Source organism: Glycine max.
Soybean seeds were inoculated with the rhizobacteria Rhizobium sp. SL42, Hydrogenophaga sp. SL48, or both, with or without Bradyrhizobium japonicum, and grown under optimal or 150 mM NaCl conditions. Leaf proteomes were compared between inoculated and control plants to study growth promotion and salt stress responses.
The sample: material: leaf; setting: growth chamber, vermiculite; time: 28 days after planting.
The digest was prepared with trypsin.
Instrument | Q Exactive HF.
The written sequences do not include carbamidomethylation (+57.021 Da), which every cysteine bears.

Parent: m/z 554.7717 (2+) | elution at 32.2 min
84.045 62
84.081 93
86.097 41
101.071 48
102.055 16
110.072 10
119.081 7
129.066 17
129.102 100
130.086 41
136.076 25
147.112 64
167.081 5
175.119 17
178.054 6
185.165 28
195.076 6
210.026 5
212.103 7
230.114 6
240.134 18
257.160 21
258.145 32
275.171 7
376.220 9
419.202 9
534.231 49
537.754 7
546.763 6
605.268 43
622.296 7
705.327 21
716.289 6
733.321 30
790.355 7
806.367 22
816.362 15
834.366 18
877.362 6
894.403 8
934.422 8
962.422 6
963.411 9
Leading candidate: RFDDAQTQK
Posterior probability: 99%
PTMs: none | Formula: C46H73N15O17 | Theoretical neutral mass: 1107.5309 Da | Cleavages seen: 6 of 8 | Neutral mass: 1107.529 Da
Peak assignments:
Imm-Q-NH3	84.045
Imm-K-NH3	84.081
Imm-Q	101.071
y1-H2O	129.102
y1-NH3	130.086
y1	147.112
y2-H2O	257.160
y2-NH3	258.145
y2	275.171
y3	376.220
b3	419.202
b4	534.231
b5	605.268
a6	705.327
b6-NH3	716.289
b6	733.321
b7-H2O	816.362
b7	834.366
y8-H2O	934.422
b8	962.422